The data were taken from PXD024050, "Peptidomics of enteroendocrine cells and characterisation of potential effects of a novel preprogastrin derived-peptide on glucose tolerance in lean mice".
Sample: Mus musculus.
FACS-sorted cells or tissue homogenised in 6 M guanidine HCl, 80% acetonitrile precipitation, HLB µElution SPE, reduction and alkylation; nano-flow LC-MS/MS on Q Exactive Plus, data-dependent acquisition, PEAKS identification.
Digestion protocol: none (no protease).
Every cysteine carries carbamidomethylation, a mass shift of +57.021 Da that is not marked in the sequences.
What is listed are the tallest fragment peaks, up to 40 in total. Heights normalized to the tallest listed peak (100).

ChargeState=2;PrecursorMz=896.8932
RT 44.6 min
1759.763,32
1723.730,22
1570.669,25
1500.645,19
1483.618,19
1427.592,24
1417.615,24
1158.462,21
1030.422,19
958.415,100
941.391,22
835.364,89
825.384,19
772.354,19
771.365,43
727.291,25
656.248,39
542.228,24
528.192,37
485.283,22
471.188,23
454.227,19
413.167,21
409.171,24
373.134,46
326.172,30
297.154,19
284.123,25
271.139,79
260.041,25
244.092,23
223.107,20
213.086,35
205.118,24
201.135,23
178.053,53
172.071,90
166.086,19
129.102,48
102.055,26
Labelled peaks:
166.086 y1
223.107 y2
835.364 y8
172.071 b2
271.139 b3
958.415 b10
1570.669 b16
771.365 y8-CH4SO
825.384 b9-H2O
941.391 b10-NH3
244.092 int AGD
471.188 int PPM(+15.99)E
542.228 int PPM(+15.99)EA
102.055 imm E
Sequences that fit:
* GNVAGDSKNDPPM(+15.99)EAAGF 0.90
Modified residues: oxidation on M13; Elemental formula: C74H113N21O29S; Mass error: -0.9 ppm; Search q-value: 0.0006; Source protein: Elongation factor 1-alpha 1 (Eef1a1, P10126); Measured neutral mass: 1791.772 Da